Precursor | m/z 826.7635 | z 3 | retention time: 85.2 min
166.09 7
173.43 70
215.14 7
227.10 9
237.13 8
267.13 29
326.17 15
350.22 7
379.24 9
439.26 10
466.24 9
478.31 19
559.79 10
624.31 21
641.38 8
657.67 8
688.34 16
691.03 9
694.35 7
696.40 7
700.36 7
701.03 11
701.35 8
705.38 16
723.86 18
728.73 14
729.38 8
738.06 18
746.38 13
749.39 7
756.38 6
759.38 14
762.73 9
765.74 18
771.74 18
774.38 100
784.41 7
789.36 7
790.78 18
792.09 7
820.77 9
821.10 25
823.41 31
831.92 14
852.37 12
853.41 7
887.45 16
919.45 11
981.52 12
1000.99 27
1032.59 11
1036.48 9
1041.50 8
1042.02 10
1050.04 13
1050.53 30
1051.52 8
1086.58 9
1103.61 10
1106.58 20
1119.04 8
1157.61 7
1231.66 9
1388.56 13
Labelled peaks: y1+ (166.09); y2+ (267.13); y6+ (705.38); y9+ (1032.59); y10+ (1103.61); y11+ (1231.66); y13++ (749.39); y17++ (919.45); y18++ (1000.99); y19++ (1050.53); y20++ (1119.04); y20+++ (746.38); b3+ (379.24); b4+ (478.31); b5+ (641.38); b9+ (981.52); b10++ (559.79); b11++ (624.31); b12++ (688.34); b13++ (723.86); b14++ (759.38); b15++ (823.41); b16++ (887.45); b19++ (1050.04); b20++ (1106.58); y10-NH3+ (1086.58); y19-NH3++ (1042.02); b19-NH3++ (1041.50); parent-H2O+++ (820.77); parent-NH3+++ (821.10); int(LT) (215.14); int(PE) (227.10); int(HV) (237.13); int(PEV) (326.17); int(LHV) (350.22); int(PEVL) (439.26)
Putative peptide: KLHVYAGPDHEQAAQKPEVLTF
Probability: 0.99
Theoretical neutral mass: 2477.2703 Da; Matched intensity: 53%; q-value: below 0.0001; Observed mass: 2477.269 Da

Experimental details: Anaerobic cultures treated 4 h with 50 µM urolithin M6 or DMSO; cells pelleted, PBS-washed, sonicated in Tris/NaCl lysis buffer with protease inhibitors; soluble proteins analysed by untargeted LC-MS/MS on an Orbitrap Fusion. Sample conditions: material: cell lysate; treatment: vehicle (DMSO); time: 4 h. The peptides result from digestion with trypsin. The spectra were recorded on Orbitrap Fusion.